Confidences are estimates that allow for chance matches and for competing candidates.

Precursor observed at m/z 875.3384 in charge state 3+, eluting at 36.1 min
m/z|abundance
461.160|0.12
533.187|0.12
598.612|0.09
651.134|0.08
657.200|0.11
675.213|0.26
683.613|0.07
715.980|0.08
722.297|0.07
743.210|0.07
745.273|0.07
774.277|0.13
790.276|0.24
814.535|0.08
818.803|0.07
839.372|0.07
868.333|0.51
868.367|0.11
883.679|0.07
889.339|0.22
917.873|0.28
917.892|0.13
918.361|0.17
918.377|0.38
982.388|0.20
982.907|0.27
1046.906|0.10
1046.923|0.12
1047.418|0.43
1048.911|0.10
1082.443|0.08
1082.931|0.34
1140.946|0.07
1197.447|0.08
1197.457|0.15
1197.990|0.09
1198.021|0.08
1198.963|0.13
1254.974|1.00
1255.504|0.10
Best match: HNS[+79.9663]MEDARELDEEVVEEADDDP (90%)
Calculated monoisotopic mass: 2622.9905 Da
Share of listed intensity explained: 49%
Backbone bonds with an ion: 8 of 21
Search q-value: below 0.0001
Organism: Homo sapiens
Precursor neutral mass: 2622.993 Da
Peak annotations: y4 = 461.160, b12-H2O^2+ = 745.273, y7 = 790.276, b13^2+ = 818.803, b14^2+ = 868.333, y8 = 889.339, b15^2+ = 917.873, b15^2+ M+1 = 918.377, b16^2+ = 982.388, b17^2+ = 1046.906, b18^2+ = 1082.443, b20^2+ = 1197.457, b21^2+ = 1254.974

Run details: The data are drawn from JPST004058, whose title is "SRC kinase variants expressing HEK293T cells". In terms of species, the sample is from Homo sapiens. Recorded for this sample: strain: HEK293T; material: cell lysate; extract: TiO2 phosphopeptide enrichment. Protease for the digest: trypsin.